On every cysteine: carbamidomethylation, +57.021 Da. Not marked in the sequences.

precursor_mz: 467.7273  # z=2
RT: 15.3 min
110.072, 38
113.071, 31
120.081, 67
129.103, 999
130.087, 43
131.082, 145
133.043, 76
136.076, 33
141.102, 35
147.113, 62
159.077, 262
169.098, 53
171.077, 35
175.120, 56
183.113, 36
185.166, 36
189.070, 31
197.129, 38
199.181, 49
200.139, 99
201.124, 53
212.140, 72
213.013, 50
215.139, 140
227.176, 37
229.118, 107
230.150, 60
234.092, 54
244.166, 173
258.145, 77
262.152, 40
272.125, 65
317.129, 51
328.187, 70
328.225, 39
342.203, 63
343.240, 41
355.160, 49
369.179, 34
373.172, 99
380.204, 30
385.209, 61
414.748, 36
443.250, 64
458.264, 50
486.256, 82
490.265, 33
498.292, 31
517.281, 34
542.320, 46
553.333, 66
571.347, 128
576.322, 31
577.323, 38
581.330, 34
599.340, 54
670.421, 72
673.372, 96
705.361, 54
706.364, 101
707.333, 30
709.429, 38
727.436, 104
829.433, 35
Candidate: CTGVCIPK
Confidence: strong
Next best: none
Explained intensity: 31%
Backbone bonds with an ion: 4 of 7
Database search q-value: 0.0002
Protein: Cathepsin B (ctsbb, A4FUN3)
Position in protein: 201-208
Taxon: Danio rerio
Observed mass: 933.440 Da
Residues the ladder does not order: C1-T2, G3-V4, C5-I6
Peak labels: 129.103 = y1-18, 130.087 = y1-17, 133.043 = a1, 147.113 = y1, 234.092 = a2, 244.166 = y2, 517.281 = y4, 673.372 = y6

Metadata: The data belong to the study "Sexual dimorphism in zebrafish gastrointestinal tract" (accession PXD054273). The sample was taken from Danio rerio. The sample: material: gastrointestinal tract. Enzyme used for proteolysis: trypsin. MS2 spectra: HCD, acquired on Q Exactive HF.